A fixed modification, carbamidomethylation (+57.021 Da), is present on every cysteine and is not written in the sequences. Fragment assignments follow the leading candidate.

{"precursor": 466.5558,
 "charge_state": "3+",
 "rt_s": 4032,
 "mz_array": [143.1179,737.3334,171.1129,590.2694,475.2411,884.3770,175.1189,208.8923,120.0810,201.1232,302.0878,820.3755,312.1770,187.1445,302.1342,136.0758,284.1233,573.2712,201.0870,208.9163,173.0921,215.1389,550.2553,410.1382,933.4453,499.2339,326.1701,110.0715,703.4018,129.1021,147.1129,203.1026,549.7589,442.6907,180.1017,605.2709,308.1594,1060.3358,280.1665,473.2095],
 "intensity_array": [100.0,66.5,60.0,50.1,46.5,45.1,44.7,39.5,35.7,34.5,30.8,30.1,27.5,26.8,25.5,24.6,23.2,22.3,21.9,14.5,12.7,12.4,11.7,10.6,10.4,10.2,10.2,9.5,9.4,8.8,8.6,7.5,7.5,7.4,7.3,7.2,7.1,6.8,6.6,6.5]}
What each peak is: y1 175.12; y2 312.18; y3 475.24; y4 590.27; y5 737.33; y6 884.38; y6(2+) 442.69; y7(2+) 499.23; y8(2+) 549.76; b2 171.11; y6-CH4SO 820.38; y9-H2O(2+) 605.27; a2 143.12; internal AE-CO 173.09; internal TL-CO 187.14; internal AE 201.09; internal TL 215.14; internal AET-H2O 284.12; internal AET 302.13; internal M(+15.99)FD 410.14; imm H 110.07; imm F 120.08; imm Y 136.08
Proposed sequence: VAETLM(+15.99)FDYHR - 99%
Formula: C62H92N16O19S
Calculated monoisotopic mass: 1396.6445 Da
Precursor mass error: +0.7 ppm
Explained intensity: 74%
Backbone bonds with an ion: 9 of 10
Observed mass: 1396.646 Da

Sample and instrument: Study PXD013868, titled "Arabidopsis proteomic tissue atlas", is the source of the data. Organism: Arabidopsis thaliana. Conditions of this sample: strain: Columbia-0; genotype: wild type. Cleavage enzyme: trypsin. Spectra from Q Exactive HF, fragmentation method HCD.